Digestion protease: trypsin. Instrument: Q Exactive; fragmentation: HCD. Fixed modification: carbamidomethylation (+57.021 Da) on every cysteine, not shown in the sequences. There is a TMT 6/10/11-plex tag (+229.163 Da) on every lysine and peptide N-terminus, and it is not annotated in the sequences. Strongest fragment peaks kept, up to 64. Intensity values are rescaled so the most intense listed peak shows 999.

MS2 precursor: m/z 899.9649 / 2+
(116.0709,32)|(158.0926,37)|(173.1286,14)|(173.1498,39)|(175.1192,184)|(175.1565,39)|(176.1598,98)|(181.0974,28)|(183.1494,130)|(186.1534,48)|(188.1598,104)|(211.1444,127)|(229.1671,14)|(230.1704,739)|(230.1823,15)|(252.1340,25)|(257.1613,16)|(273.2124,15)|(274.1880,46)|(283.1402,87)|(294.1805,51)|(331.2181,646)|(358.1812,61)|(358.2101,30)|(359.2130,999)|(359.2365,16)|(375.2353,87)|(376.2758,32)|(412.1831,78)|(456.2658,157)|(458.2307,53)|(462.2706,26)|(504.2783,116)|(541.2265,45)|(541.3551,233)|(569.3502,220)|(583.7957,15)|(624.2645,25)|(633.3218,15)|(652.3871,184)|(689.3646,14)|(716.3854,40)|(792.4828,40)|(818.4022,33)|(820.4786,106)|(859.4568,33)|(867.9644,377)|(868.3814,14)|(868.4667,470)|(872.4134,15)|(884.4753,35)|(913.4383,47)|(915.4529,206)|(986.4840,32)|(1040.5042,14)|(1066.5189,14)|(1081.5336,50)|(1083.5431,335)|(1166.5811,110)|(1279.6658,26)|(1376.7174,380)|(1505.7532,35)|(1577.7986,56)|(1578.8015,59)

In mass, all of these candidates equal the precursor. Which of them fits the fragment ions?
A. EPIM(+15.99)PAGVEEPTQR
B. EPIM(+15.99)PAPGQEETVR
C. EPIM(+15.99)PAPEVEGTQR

Pick B, EPIM(+15.99)PAPGQEETVR. Matched b and y ions by option: 10 for A, 15 for B and 12 for C.

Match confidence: 99%
Ions assigned:
* 158.0926 = y1-NH3
* 175.1192 = y1
* 183.1494 = internal PI-CO
* 211.1444 = internal PI
* 230.1704 = whole tag
* 257.1613 = y2-NH3
* 274.1880 = y2
* 283.1402 = internal PGQ
* 331.2181 = a1
* 358.1812 = internal PIM(+15.99)
* 358.2101 = y3-NH3
* 359.2130 = b1
* 375.2353 = y3
* 412.1831 = internal PGQE
* 456.2658 = b2
* 458.2307 = y8(2+)
* 504.2783 = y4
* 541.2265 = internal PGQEE
* 541.3551 = a3
* 569.3502 = b3
* 633.3218 = y5
* 652.3871 = b4-CH4SO
* 716.3854 = b4
* 818.4022 = y7
* 820.4786 = b6-CH4SO
* 867.9644 = precursor-CH4SO(2+)
* 868.4667 = precursor-CH4SO(2+)+i
* 884.4753 = b6
* 915.4529 = y8
* 986.4840 = y9
* 1066.5189 = y10-NH3
* 1083.5431 = y10
* 1166.5811 = y11-CH4SO
* 1279.6658 = y12-CH4SO
* 1376.7174 = y13-CH4SO